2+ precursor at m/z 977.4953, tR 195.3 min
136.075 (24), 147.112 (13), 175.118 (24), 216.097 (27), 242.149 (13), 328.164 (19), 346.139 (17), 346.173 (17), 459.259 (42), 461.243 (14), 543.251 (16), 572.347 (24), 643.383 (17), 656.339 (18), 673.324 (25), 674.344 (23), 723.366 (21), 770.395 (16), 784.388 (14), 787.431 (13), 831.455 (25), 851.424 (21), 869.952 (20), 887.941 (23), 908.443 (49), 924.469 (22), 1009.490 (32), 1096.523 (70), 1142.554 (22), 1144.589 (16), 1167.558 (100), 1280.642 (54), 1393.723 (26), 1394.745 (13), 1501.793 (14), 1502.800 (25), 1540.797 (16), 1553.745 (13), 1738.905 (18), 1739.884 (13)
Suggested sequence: SQPTFLIASTGGAGSD(cam)FLK
Match probability: 70%
Interpreted peaks: {"y1": 147.11, "y6": 723.37, "y8": 851.42, "y9": 908.44, "y10": 1009.49, "y11": 1096.52, "y12": 1167.56, "y13": 1280.64, "y14": 1393.72, "y15": 1540.80, "y17": 1738.91, "y17^2+": 869.95, "b2": 216.10, "b6": 674.34, "b7": 787.43, "b5-18": 543.25, "b6-18": 656.34, "internal-PTF-18": 328.16, "internal-PTF": 346.17, "internal-PTFL": 459.26, "internal-PTFLIA": 643.38}

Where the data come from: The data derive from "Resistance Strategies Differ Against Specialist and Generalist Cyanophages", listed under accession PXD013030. Sample details: organism: Synechococcus; treatment: cyanophage infection. Digestion: trypsin. Data were collected with HCD fragmentation on Q Exactive.